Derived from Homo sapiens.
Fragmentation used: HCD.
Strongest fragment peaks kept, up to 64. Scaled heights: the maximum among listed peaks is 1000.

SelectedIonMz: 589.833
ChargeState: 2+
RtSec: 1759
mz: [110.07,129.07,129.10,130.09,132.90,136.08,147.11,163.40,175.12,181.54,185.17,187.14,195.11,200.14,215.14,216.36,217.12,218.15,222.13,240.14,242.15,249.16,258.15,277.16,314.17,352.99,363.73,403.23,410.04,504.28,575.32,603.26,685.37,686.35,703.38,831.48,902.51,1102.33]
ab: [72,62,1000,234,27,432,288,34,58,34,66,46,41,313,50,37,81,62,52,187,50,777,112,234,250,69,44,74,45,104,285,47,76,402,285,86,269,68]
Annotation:
GA internal 129.07
y1-H2O 129.10
y1-NH3 130.09
Imm-Y 136.08
y1 147.11
y2-H2O 200.14
y2 218.15
a2 249.16
b2 277.16
y5 403.23
y6 504.28
y7 575.32
y8-H2O 685.37
y8-NH3 686.35
y8 703.38
y9 831.48
y10 902.51
Proposed peptide: YIAKQATGGAAK
Certainty: near certain
Modified residues: none
Elemental formula: C52H87N15O16
Share of listed intensity explained: 77%
Cleavages seen: 8 of 11
Stretches of unproven order: Y1-I2, G8-A10